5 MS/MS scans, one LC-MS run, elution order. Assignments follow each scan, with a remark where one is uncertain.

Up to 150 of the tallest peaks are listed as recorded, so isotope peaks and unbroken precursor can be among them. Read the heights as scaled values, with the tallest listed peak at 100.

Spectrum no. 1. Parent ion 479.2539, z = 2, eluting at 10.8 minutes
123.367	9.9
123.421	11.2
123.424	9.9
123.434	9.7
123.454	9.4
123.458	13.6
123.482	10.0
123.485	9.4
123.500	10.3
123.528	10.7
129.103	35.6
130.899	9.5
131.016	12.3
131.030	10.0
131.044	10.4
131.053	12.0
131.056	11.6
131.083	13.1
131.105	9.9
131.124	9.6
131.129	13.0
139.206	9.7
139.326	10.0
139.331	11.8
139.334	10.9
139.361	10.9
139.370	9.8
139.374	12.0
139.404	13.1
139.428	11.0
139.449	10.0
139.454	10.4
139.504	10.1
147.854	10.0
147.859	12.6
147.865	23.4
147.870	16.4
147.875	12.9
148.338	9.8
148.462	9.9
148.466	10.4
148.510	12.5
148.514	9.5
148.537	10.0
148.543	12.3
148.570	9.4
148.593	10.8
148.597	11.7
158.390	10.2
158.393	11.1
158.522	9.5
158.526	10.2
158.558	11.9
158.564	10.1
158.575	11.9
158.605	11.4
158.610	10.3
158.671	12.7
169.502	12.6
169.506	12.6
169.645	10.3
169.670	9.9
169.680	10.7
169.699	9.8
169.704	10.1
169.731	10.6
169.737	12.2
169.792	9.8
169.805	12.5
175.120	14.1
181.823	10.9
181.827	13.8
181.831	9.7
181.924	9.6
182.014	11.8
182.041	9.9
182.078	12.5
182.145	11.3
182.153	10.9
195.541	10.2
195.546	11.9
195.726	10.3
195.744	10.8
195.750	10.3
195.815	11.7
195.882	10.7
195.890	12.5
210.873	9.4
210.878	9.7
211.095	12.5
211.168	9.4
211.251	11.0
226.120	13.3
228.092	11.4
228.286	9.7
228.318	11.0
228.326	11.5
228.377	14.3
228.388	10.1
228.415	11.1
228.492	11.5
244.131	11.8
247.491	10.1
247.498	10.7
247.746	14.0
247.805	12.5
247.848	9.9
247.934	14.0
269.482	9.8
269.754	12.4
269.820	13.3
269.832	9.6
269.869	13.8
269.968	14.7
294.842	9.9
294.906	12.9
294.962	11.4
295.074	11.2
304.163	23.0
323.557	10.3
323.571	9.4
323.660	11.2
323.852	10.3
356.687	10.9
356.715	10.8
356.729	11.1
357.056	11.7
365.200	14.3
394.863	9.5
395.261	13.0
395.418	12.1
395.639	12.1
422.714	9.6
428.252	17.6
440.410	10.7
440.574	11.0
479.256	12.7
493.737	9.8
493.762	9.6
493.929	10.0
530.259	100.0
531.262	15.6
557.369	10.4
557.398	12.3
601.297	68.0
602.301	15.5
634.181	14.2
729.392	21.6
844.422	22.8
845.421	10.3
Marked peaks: [(175.120, "y1"), (304.163, "y2"), (530.259, "y4"), (601.297, "y5"), (729.392, "y6"), (365.200, "y6^2"), (844.422, "y7"), (422.714, "y7^2"), (428.252, "b4"), (356.687, "y6-NH3^2"), (479.256, "prec^2"), (531.262, "y4+i"), (602.301, "y5+i"), (845.421, "y7+i")]
Likeliest peptide: IDKAPEER
ID confidence: 99%
Monoisotopic mass: 956.4927 Da
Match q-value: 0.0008
Precursor neutral mass: 956.493 Da

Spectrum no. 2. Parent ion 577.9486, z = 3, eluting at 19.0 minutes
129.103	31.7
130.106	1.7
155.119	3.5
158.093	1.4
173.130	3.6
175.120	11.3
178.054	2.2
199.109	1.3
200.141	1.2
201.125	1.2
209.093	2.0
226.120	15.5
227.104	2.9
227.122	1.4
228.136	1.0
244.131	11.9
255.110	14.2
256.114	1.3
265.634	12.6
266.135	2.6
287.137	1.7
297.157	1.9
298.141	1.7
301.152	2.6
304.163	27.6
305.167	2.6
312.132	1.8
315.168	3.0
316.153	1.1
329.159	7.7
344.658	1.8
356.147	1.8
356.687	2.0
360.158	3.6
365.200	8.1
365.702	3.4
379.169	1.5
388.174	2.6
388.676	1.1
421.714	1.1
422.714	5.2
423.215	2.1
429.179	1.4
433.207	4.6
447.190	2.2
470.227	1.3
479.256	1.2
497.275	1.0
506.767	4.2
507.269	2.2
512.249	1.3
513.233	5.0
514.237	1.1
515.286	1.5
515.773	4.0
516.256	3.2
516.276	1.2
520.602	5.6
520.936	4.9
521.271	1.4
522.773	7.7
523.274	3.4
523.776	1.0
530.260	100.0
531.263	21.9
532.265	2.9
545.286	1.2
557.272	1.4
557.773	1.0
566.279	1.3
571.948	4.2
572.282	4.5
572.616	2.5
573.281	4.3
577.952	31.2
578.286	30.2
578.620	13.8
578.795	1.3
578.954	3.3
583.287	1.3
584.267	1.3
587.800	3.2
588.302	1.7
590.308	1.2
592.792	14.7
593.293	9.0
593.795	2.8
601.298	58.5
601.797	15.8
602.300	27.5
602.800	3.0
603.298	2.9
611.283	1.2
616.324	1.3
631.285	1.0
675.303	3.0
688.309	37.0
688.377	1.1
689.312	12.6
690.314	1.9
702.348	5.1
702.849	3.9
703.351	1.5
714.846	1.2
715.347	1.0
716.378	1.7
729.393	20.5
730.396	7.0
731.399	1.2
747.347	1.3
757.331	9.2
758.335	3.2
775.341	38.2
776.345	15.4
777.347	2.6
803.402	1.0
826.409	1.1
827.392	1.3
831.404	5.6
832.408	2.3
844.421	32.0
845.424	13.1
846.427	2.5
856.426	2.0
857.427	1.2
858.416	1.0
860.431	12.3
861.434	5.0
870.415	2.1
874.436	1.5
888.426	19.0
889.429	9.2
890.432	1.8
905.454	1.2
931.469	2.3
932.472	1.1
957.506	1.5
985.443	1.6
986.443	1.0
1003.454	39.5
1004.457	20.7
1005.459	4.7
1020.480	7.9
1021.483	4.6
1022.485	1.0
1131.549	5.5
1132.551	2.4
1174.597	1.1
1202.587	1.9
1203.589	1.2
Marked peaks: [(175.120, "y1"), (304.163, "y2"), (433.207, "y3"), (530.260, "y4"), (265.634, "y4^2"), (601.298, "y5"), (301.152, "y5^2"), (729.393, "y6"), (365.200, "y6^2"), (844.421, "y7"), (422.714, "y7^2"), (957.506, "y8"), (479.256, "y8^2"), (522.773, "y9^2"), (702.348, "y12^2"), (520.602, "y13^3"), (329.159, "b2"), (688.309, "b5"), (344.658, "b5^2"), (775.341, "b6"), (388.174, "b6^2"), (888.426, "b7"), (1003.454, "b8"), (1131.549, "b9"), (566.279, "b9^2"), (1202.587, "b10"), (714.846, "b12^2"), (158.093, "y1-NH3"), (287.137, "y2-NH3"), (512.249, "y4-H2O"), (513.233, "y4-NH3"), (583.287, "y5-H2O"), (584.267, "y5-NH3"), (356.687, "y6-NH3^2"), (826.409, "y7-H2O"), (827.392, "y7-NH3"), (312.132, "b2-NH3"), (757.331, "b6-H2O"), (379.169, "b6-H2O^2"), (870.415, "b7-H2O"), (985.443, "b8-H2O"), (557.272, "b9-H2O^2"), (592.792, "b10-H2O^2"), (747.347, "a6"), (860.431, "a7"), (1174.597, "a10"), (571.948, "prec-H2O^3"), (577.952, "prec^3"), (173.130, "int. SI-CO"), (199.109, "int. PE-CO"), (200.141, "int. KA"), (201.125, "int. SI"), (209.093, "int. PE-H2O"), (227.104, "int. PE"), (244.131, "int. DK"), (298.141, "int. APE"), (315.168, "int. DKA"), (316.153, "int. DSI"), (356.147, "int. PEE"), (360.158, "int. PFD"), (447.190, "int. PFDS"), (516.256, "int. RPFD"), (675.303, "int. PFDSID"), (266.135, "y4^2+i"), (305.167, "y2+i"), (365.702, "y6^2+i"), (388.676, "b6^2+i"), (423.215, "y7^2+i"), (514.237, "y4-NH3+i"), (520.936, "y13^3+i"), (521.271, "y13^3+2i"), (523.274, "y9^2+i"), (523.776, "y9^2+2i"), (531.263, "y4+i"), (532.265, "y4+2i"), (557.773, "b9-H2O^2+i"), (572.282, "prec-H2O^3+i"), (572.616, "prec-H2O^3+2i"), (578.286, "prec^3+i"), (578.620, "prec^3+2i"), (578.954, "prec^3+3i"), (593.293, "b10-H2O^2+i"), (593.795, "b10-H2O^2+2i"), (602.300, "y5+i"), (603.298, "y5+2i"), (689.312, "b5+i"), (690.314, "b5+2i"), (702.849, "y12^2+i"), (703.351, "y12^2+2i"), (715.347, "b12^2+i"), (730.396, "y6+i"), (731.399, "y6+2i"), (758.335, "b6-H2O+i"), (776.345, "b6+i"), (777.347, "b6+2i"), (845.424, "y7+i"), (846.427, "y7+2i"), (861.434, "a7+i"), (889.429, "b7+i"), (890.432, "b7+2i"), (986.443, "b8-H2O+i"), (1004.457, "b8+i"), (1005.459, "b8+2i"), (1132.551, "b9+i"), (1203.589, "b10+i")]
Likeliest peptide: [+57.0215]-DRPFDSIDKAPEER
ID confidence: 75%
Precursor neutral mass: 1730.824 Da

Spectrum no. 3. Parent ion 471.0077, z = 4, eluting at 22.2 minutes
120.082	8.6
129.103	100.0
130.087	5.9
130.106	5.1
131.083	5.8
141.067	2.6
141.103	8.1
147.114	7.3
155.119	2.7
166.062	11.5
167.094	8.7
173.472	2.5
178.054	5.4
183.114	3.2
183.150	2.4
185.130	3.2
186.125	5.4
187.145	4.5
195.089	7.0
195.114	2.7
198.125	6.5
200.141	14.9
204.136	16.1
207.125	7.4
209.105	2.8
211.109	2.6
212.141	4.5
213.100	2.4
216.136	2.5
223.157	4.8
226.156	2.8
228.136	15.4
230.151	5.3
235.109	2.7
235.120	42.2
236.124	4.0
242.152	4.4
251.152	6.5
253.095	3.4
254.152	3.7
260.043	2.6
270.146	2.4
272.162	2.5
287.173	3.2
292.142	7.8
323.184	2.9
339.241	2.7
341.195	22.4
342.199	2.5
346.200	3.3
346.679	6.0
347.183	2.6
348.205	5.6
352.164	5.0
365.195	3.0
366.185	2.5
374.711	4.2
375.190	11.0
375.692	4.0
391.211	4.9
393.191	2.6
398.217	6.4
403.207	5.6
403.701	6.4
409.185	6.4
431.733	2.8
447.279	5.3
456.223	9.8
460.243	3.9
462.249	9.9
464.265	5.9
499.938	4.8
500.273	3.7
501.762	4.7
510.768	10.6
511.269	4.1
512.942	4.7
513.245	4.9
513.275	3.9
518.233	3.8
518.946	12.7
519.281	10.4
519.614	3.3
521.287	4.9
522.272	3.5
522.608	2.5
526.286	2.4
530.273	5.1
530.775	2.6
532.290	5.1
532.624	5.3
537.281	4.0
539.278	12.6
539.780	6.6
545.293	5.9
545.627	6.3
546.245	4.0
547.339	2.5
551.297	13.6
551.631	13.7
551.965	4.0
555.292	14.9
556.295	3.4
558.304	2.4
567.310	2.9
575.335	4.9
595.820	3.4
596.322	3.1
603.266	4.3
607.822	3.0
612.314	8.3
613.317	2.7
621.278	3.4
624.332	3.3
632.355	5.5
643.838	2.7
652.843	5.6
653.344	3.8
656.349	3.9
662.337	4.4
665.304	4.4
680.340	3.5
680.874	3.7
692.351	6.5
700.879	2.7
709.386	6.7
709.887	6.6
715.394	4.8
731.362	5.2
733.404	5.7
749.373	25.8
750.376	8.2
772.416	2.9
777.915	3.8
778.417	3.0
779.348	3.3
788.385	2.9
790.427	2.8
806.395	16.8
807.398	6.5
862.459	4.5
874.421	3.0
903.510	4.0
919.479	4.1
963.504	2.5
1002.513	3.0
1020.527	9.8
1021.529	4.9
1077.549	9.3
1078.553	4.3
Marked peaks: no assignments
Likeliest peptide: no peptide assigned
Precursor neutral mass: 1880.002 Da

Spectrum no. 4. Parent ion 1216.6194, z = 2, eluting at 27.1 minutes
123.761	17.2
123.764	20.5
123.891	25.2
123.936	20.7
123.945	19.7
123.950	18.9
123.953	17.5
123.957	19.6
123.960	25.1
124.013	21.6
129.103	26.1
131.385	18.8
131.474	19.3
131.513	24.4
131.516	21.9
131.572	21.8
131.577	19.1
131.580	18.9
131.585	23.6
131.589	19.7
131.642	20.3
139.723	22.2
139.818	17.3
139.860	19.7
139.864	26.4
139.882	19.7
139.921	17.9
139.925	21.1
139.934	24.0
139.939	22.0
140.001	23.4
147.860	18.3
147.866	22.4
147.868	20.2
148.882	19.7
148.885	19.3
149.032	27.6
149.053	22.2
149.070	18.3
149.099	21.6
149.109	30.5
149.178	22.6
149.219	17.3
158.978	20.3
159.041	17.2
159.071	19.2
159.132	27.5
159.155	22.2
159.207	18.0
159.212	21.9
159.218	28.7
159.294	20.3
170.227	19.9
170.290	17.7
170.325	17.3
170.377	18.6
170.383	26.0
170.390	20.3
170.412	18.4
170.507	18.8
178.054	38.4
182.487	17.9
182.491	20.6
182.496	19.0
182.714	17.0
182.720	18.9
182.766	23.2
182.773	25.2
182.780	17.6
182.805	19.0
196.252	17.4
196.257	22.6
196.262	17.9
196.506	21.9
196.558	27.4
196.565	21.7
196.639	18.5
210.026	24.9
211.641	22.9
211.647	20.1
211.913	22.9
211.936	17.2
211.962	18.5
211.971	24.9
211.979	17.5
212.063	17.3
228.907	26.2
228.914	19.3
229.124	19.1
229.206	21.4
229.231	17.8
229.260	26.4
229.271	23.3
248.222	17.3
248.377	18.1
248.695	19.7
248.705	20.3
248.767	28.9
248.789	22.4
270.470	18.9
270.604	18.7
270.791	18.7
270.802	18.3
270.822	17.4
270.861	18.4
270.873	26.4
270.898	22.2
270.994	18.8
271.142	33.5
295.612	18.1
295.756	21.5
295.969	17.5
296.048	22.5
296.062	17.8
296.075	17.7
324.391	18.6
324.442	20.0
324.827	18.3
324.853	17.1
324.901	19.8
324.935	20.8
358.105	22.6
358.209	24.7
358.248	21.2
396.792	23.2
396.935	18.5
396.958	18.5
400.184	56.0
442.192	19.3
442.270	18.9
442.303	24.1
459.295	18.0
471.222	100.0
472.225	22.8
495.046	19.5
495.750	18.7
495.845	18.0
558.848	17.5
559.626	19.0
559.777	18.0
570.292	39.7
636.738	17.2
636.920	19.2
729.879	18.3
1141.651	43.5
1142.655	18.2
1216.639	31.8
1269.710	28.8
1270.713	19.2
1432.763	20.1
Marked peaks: [(459.295, "y4"), (1141.651, "y10"), (1269.710, "y12"), (1432.763, "y13"), (271.142, "b2"), (400.184, "b3"), (471.222, "b4"), (570.292, "b5"), (442.270, "y4-NH3"), (129.103, "a1"), (472.225, "b4+i"), (1142.655, "y10+i"), (1270.713, "y12+i")]
Likeliest peptide: [+57.0215]-VNEAVANGTSYGAPTELEIQLAK
ID confidence: 40%
Precursor neutral mass: 2431.224 Da

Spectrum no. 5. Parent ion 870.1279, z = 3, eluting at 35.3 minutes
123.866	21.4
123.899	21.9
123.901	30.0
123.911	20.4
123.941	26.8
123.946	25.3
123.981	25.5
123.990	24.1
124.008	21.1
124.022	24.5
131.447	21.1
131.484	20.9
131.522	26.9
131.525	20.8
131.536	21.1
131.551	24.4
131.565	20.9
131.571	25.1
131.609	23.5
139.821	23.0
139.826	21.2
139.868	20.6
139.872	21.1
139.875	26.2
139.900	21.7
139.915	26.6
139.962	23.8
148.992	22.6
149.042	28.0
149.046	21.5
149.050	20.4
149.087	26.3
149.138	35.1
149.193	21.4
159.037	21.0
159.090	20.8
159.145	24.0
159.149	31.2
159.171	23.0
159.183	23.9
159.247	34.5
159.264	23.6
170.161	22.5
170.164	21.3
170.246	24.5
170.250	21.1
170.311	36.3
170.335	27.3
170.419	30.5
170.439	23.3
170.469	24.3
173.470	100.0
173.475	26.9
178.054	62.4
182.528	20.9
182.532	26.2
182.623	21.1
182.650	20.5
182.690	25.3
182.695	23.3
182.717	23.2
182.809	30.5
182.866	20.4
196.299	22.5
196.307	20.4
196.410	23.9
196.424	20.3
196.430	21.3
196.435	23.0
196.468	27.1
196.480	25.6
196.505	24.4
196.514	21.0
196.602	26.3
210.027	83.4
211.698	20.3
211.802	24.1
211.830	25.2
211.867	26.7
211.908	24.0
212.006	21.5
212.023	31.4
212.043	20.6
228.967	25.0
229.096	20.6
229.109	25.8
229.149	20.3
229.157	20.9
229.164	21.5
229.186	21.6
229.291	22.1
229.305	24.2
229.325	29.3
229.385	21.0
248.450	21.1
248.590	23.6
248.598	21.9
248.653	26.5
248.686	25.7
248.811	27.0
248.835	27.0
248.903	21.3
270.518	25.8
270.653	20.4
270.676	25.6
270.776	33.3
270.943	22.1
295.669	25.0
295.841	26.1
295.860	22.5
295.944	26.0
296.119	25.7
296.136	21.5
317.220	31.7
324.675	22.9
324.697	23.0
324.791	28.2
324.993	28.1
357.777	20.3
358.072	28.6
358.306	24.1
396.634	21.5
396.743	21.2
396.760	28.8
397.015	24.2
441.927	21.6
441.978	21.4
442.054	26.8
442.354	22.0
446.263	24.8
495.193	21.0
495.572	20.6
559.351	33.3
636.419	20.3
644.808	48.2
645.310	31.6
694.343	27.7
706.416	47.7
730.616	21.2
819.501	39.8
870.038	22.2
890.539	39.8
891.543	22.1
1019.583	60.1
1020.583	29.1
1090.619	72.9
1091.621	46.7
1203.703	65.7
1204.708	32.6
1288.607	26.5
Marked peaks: [(317.220, "y3"), (446.263, "y4"), (559.351, "y5"), (706.416, "y6"), (819.501, "y7"), (890.539, "y8"), (1019.583, "y9"), (1090.619, "y10"), (1203.703, "y11"), (1288.607, "b14-H2O"), (644.808, "b14-H2O^2"), (694.343, "b15-H2O^2"), (645.310, "b14-H2O^2+i"), (891.543, "y8+i"), (1020.583, "y9+i"), (1091.621, "y10+i"), (1204.708, "y11+i")]
Likeliest peptide: KTSDVAGDGTTTATVLAEAIFLEGLK
ID confidence: 90%
Monoisotopic mass: 2607.3643 Da
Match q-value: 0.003
Precursor neutral mass: 2607.362 Da

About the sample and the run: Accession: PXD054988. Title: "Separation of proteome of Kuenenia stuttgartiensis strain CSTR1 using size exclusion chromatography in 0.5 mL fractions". This sample is of Candidatus Kuenenia stuttgartensis origin. French press lysis, SEC (Superdex 200, 100 mM ammonium bicarbonate), GAPDH internal standard, DTT/IAA, trypsin digestion, C18 desalting, nano-LC-MS/MS on Orbitrap Fusion, 60 min gradient. The peptides result from digestion with trypsin. Instrument: Orbitrap Fusion (fragmentation by HCD).